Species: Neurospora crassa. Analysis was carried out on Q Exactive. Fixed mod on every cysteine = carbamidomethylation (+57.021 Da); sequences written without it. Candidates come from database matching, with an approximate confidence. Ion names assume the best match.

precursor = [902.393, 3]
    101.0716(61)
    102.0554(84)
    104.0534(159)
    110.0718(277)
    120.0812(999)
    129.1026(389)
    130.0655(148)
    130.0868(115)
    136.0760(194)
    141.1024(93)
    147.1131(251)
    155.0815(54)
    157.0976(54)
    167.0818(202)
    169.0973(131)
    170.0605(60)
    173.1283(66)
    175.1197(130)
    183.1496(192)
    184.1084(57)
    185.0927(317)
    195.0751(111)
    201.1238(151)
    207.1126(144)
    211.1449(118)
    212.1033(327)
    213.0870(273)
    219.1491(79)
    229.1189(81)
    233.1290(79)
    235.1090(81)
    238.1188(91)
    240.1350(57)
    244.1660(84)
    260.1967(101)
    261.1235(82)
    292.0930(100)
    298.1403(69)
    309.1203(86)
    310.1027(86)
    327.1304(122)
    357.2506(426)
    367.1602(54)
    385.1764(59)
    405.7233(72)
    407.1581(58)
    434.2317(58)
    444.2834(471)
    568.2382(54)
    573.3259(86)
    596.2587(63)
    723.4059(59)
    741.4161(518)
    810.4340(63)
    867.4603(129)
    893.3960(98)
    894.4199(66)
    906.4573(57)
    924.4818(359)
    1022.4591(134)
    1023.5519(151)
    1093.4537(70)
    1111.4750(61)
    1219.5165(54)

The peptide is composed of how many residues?
25 residues long.

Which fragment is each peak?
102.0554 is imm. E; 104.0534 is imm. M; 110.0718 is imm. H; 120.0812 is imm. F; 129.1026 is y1-H2O; 130.0868 is y1-NH3; 136.0760 is imm. Y; 141.1024 is internal PA-CO; 147.1131 is y1; 157.0976 is internal VG; 169.0973 is internal PA; 183.1496 is internal PL-CO; 184.1084 is internal PN-CO; 185.0927 is a2; 195.0751 is b2-H2O; 207.1126 is internal FS-CO; 211.1449 is internal PL; 212.1033 is internal PN; 213.0870 is b2; 233.1290 is internal PY-CO; 235.1090 is internal FS; 260.1967 is y2; 261.1235 is internal PY; 298.1403 is internal PAE; 309.1203 is b3-H2O; 310.1027 is b3-NH3; 327.1304 is b3; 357.2506 is y3; 385.1764 is internal PAES; 405.7233 is y8-H3PO4(2+); 407.1581 is b4-NH3; 434.2317 is y9-H3PO4(2+); 444.2834 is y4; 573.3259 is y5; 723.4059 is y7-H2O; 741.4161 is y7; 810.4340 is y8-H3PO4; 867.4603 is y9-H3PO4; 924.4818 is y10-H3PO4; 1022.4591 is y10; 1023.5519 is y11-H3PO4; 1219.5165 is b11

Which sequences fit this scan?
DPNPYFSHGGFMSFVGGS[+79.9663]PAESPLK 99%

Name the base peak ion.
It is imm. F at m/z 120.0812: the immonium ion of phenylalanine.

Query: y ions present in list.
y1, y2, y3, y4, y5, y7 and y10.